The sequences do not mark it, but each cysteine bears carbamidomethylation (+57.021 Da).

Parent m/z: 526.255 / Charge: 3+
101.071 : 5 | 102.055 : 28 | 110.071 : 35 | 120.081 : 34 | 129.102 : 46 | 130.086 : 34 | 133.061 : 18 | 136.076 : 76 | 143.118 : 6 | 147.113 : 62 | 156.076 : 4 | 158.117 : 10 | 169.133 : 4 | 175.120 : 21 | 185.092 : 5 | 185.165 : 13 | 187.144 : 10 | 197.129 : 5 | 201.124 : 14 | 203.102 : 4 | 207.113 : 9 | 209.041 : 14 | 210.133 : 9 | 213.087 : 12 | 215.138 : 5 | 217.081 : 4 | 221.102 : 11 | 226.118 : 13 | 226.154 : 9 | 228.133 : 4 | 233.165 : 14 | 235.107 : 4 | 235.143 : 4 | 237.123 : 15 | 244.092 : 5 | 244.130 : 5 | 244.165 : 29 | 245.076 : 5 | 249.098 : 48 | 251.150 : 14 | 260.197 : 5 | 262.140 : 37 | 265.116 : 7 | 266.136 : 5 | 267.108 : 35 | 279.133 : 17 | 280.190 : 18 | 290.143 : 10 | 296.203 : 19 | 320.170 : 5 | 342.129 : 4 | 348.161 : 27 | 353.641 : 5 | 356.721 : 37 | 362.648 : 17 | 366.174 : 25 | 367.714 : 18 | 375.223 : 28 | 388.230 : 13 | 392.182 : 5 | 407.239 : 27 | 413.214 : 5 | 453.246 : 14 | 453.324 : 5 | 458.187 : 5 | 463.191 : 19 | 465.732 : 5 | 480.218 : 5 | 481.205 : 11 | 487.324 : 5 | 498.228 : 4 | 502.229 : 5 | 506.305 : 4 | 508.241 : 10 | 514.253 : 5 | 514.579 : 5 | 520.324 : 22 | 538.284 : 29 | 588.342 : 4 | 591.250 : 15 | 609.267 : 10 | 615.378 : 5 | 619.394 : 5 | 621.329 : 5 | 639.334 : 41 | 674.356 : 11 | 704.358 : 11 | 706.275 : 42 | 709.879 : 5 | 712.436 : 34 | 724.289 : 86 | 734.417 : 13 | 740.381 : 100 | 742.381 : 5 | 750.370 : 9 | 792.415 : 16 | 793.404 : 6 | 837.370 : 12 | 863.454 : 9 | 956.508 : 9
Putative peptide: EHVDQDLTTYLDK
Confidence: 99%
Close rivals: none
Modified residues: none | Formula: C68H105N17O26 | Calculated mass: 1575.7417 Da | Bond coverage: 11 of 12 | Protein's organism: Homo sapiens | Residues whose order the peaks leave open: E1-H2
Explained peaks: immonium Q 101.071 | a1 102.055 | immonium H 110.071 | y1-H2O 129.102 | y1-NH3 130.086 | immonium Y 136.076 | y1 147.113 | int(TT-H2O) 185.092 | int(LT-CO) 187.144 | int(LT-H2O) 197.129 | int(TT) 203.102 | int(LT) 215.138 | int(TY-CO) 237.123 | int(DQ) 244.092 | y2-H2O 244.130 | b2-H2O 249.098 | y2 262.140 | int(TY) 265.116 | b2 267.108 | y5²⁺ 320.170 | b6-H2O²⁺ 353.641 | b6²⁺ 362.648 | b3 366.174 | y3 375.223 | int(YLD) 392.182 | int(VDQD) 458.187 | b4-H2O 463.191 | int(HVDQ) 480.218 | b4 481.205 | y4 538.284 | b5-H2O 591.250 | b5 609.267 | y5-H2O 621.329 | y5 639.334 | b6-H2O 706.275 | b6 724.289 | y6 740.381 | b7 837.370

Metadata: Origin (species): Homo sapiens. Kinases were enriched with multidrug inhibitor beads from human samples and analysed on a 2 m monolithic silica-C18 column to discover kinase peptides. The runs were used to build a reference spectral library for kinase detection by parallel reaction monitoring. Recorded for this sample: extract: multidrug inhibitor bead kinase enrichment; method: 2 m monolithic silica-C18 column, Q Exactive. Fragment ions were generated by HCD.